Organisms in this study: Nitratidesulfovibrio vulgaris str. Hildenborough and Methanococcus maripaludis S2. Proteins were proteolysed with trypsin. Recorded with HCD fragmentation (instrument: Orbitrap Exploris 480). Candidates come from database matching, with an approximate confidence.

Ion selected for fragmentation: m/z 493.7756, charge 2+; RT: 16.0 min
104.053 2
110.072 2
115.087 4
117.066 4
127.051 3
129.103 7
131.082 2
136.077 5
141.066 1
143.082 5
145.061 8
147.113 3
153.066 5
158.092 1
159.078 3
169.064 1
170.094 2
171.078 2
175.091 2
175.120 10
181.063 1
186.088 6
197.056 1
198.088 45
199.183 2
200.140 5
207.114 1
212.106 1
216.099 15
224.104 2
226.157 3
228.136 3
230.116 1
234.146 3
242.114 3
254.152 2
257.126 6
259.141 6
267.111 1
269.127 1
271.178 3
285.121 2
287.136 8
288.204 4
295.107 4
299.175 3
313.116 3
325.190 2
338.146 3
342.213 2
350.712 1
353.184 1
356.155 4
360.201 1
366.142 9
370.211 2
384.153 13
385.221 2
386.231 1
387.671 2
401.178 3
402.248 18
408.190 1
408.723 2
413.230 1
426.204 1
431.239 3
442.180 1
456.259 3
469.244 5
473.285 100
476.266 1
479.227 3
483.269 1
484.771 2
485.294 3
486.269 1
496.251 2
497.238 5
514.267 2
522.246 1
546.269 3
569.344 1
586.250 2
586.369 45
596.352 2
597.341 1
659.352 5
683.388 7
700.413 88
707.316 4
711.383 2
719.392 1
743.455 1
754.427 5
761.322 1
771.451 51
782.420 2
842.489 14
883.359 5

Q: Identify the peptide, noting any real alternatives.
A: GSAANIANIR
Match probability: 99%

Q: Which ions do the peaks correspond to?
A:
- 115.087: internal-AA-CO
- 117.066: a2
- 127.051: b2-H2O
- 131.082: internal-SA-CO
- 141.066: internal-SA-H2O
- 143.082: internal-AA
- 145.061: b2
- 158.092: y1-NH3
- 159.078: internal-SA
- 175.120: y1
- 186.088: internal-AN
- 198.088: b3-H2O
- 200.140: internal-NI-CO
- 212.106: internal-SAA-H2O
- 216.099: b3
- 228.136: internal-NI
- 230.116: internal-SAA
- 257.126: internal-AAN
- 259.141: a4
- 269.127: b4-H2O
- 271.178: y2-NH3
- 287.136: b4
- 288.204: y2
- 299.175: internal-ANI
- 350.712: y6++
- 370.211: internal-AANI
- 384.153: b5-NH3
- 385.221: y3-NH3
- 386.231: y7++
- 401.178: b5
- 402.248: y3
- 413.230: y8-NH3++
- 456.259: y4-NH3
- 473.285: y4
- 484.771: precursor-H2O++
- 486.269: a6
- 496.251: b6-H2O
- 497.238: b6-NH3
- 514.267: b6
- 569.344: y5-NH3
- 586.369: y5
- 683.388: y6-NH3
- 700.413: y6
- 754.427: y7-NH3
- 771.451: y7
- 842.489: y8

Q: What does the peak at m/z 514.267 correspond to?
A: Identity of m/z 514.267: b6 - the first 6 residues (GSAANI), charge 1+.

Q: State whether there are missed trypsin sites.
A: Missed cleavages: none.

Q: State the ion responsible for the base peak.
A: The peak at m/z 473.285 is assigned to y4, which represents the last 4 residues (ANIR), charge 1+.

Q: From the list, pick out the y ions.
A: y1, y2, y3, y4, y5, y6, y7 and y8.